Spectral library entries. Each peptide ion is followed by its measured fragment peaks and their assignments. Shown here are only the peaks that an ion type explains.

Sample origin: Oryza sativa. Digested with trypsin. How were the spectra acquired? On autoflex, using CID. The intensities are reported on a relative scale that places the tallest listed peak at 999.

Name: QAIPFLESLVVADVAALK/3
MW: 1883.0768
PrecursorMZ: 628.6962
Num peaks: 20
357.178 50 internal ADVA
358.211 88 internal IPF
393.220 31 b4-NH3
402.264 48 y4
443.273 41 y9++
501.341 41 y5
540.274 113 b5-NH3
574.283 132 internal PFLES
616.370 215 y6
652.375 110 b6-H2O
670.389 168 b6
687.401 999 y7
782.403 70 b7-NH3
786.479 805 y8
799.444 177 b7
842.992 35 y16++
868.447 314 b8-H2O
885.532 641 y9
981.546 303 b9-H2O
982.509 32 b9-NH3
Reliability: confident, 99%

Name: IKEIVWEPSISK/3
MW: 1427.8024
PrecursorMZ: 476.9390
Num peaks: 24
234.144 64 y2
242.185 23 b2
243.133 39 internal EI
347.230 31 y3
353.221 28 b3-H2O
371.226 86 b3
385.207 52 internal PSIS
415.207 31 y7-NH3++
416.250 20 y4-H2O
434.263 150 y4
467.286 15 b4-NH3
470.298 62 internal KEIV
484.310 84 b4
531.313 999 y5
555.382 29 a5
583.379 185 b5
642.347 144 y6-H2O
660.352 193 y6
751.446 20 b6-H2O
769.455 200 b6
829.405 122 y7-NH3
846.436 210 y7
898.497 55 b7
945.512 22 y8
Reliability: confident, 99%